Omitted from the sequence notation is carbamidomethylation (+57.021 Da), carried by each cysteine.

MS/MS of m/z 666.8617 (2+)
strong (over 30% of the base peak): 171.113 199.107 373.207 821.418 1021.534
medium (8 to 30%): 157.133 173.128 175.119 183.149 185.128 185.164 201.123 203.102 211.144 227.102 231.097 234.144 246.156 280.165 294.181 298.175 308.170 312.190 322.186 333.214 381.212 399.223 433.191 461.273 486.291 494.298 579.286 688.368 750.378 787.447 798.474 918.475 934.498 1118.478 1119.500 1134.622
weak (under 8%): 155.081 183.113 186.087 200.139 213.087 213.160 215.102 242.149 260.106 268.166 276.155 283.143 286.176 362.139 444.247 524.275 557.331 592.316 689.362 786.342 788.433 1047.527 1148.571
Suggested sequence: TPISIASAMQVSK (confidence 0.99)
Mods: none
Chemical formula: C57H101N15O19S
Precursor error: -2.3 ppm
Share of listed intensity explained: 39%
Cleavages seen: 9 of 12
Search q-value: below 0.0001
From protein: Transcriptional regulator, MarR family (SPO1384, Q5LTM9)
Position in protein: 60-72
Organism: Ruegeria pomeroyi
Observed mass: 1331.709 Da
Stretches of unproven order: T1-P2, S7-A8, S12-K13
Annotated peaks: 1021.534 (y10) | 821.418 (y8) | 199.107 (b2) | 171.113 (a2) | 381.212 (b4-H2O) | 750.378 (y7) | 934.498 (y9) | 312.190 (b3) | 234.144 (y2) | 1134.622 (y11) | 399.223 (b4) | 494.298 (b5-H2O) | 298.175 (int. PIS) | 294.181 (b3-H2O) | 280.165 (int. PIS-H2O) | 333.214 (y3) | 461.273 (y4) | 592.316 (y5) | 444.247 (y4-NH3)

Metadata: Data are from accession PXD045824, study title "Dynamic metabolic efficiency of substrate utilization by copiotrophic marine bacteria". Species in the dataset: Alteromonas macleodii and Ruegeria pomeroyi DSS-3. Recorded for this sample: strain: DSS-3; material: cells; medium: acetate. The enzyme used for digestion was trypsin. Acquisition was done on Orbitrap Fusion.